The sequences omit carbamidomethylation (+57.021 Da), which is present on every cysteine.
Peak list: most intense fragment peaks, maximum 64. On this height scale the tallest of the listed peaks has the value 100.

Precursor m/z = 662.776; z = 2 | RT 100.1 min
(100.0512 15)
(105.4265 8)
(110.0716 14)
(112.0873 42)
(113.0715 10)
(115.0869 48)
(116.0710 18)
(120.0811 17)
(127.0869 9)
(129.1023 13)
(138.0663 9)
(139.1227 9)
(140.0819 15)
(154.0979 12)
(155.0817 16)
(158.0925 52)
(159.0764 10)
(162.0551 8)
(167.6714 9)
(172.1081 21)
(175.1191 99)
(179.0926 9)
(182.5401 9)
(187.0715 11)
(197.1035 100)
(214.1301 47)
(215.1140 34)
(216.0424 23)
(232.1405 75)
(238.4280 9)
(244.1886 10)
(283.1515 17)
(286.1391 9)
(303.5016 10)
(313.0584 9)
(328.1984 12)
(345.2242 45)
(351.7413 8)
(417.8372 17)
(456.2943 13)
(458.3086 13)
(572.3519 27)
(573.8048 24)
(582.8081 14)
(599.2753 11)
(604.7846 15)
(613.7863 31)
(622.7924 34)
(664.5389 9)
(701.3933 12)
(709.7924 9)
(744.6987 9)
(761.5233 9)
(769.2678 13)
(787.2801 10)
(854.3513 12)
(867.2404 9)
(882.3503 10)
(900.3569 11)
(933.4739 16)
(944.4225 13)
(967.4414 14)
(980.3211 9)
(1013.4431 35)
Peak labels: y1 +R (175.1191) | y2 +G (232.1405) | y3 +L (345.2242) | y4 +L (458.3086) | y5 +N (572.3519) | y6 +E (701.3933) | y7 +Y(+79.97) (944.4225) | b2 +GR (214.1301) | b6 (867.2404) | b7 +L (980.3211) | y1-NH3 (158.0925) | y2-NH3 (215.1140) | y3-NH3 (328.1984) | y8-H3PO4 (1013.4431) | b2-NH3 (197.1035) | b3-H3PO4 (283.1515) | b6-H3PO4 (769.2678) | b7-H3PO4 (882.3503) | precursor-H3PO4(2+) (613.7863) | imm R-NH3 (112.0873) | imm Y(ph) (216.0424)
Potential peptides:
  GRS(+79.97)Y(+79.97)ENLLGR - 0.99
Chemical formula: C49H83N17O22P2; Calculated monoisotopic mass: 1323.5374 Da; Bonds covered: 8 of 9; Precursor neutral mass: 1323.537 Da

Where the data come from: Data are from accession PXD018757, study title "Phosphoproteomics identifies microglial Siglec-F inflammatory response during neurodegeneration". Sample source (organism): Mus musculus. Proteolysis was carried out with trypsin. Spectra were acquired by HCD fragmentation.